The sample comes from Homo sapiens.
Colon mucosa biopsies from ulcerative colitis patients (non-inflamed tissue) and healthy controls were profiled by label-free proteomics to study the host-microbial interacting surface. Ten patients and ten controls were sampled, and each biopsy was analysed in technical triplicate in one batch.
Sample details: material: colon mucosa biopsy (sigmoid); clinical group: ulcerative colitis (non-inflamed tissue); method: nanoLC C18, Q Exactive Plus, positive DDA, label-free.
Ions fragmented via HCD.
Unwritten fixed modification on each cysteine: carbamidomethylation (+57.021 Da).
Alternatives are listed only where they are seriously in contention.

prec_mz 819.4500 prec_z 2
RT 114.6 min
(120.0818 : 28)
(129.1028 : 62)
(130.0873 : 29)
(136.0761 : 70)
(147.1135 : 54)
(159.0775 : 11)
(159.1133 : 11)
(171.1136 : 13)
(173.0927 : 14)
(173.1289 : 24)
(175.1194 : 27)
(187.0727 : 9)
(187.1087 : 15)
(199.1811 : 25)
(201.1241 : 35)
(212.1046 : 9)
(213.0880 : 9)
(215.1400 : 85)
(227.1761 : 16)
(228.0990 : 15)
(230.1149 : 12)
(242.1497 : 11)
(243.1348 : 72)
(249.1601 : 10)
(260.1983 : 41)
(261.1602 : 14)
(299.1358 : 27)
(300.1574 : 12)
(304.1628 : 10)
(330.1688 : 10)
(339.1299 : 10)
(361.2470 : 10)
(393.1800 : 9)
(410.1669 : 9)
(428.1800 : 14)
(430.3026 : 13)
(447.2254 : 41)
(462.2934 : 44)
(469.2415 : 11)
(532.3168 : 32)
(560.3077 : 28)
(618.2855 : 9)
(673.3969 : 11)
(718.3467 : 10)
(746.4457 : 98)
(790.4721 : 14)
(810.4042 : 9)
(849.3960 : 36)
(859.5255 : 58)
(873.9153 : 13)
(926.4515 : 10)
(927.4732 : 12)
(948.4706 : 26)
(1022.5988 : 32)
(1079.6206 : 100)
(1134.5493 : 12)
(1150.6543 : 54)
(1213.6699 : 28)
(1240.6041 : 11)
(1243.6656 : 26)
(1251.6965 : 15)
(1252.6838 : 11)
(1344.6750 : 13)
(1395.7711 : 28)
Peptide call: IESGTAGYLGQVTTIK (99%)
Calculated monoisotopic mass: 1636.8672 Da
Explained intensity: 61%
Neutral mass: 1636.885 Da
Order not shown by the fragments: I1-E2, G10-V12
Identified fragments:
(120.0818 : 28) <none>
(129.1028 : 62) <y1-18>
(130.0873 : 29) <y1-17>
(136.0761 : 70) <imm(Y)>
(147.1135 : 54) <y1>
(159.0775 : 11) <internal-GT>
(159.1133 : 11) <none>
(171.1136 : 13) <internal-LG>
(173.0927 : 14) <internal-TA>
(173.1289 : 24) <internal-VT-28>
(175.1194 : 27) <none>
(187.0727 : 9) <none>
(187.1087 : 15) <none>
(199.1811 : 25) <none>
(201.1241 : 35) <internal-VT>
(212.1046 : 9) <internal-GTA-18>
(213.0880 : 9) <none>
(215.1400 : 85) <a2>
(227.1761 : 16) <none>
(228.0990 : 15) <none>
(230.1149 : 12) <internal-GTA>
(242.1497 : 11) <none>
(243.1348 : 72) <b2>
(249.1601 : 10) <none>
(260.1983 : 41) <y2>
(261.1602 : 14) <none>
(299.1358 : 27) <none>
(300.1574 : 12) <none>
(304.1628 : 10) <none>
(330.1688 : 10) <b3>
(339.1299 : 10) <none>
(361.2470 : 10) <y3>
(393.1800 : 9) <internal-TAGY>
(410.1669 : 9) <none>
(428.1800 : 14) <none>
(430.3026 : 13) <none>
(447.2254 : 41) <none>
(462.2934 : 44) <y4>
(469.2415 : 11) <none>
(532.3168 : 32) <none>
(560.3077 : 28) <none>
(618.2855 : 9) <none>
(673.3969 : 11) <none>
(718.3467 : 10) <none>
(746.4457 : 98) <y7>
(790.4721 : 14) <none>
(810.4042 : 9) <none>
(849.3960 : 36) <none>
(859.5255 : 58) <y8>
(873.9153 : 13) <none>
(926.4515 : 10) <none>
(927.4732 : 12) <none>
(948.4706 : 26) <none>
(1022.5988 : 32) <y9>
(1079.6206 : 100) <y10>
(1134.5493 : 12) <none>
(1150.6543 : 54) <y11>
(1213.6699 : 28) <none>
(1240.6041 : 11) <none>
(1243.6656 : 26) <none>
(1251.6965 : 15) <y12>
(1252.6838 : 11) <none>
(1344.6750 : 13) <none>
(1395.7711 : 28) <y14>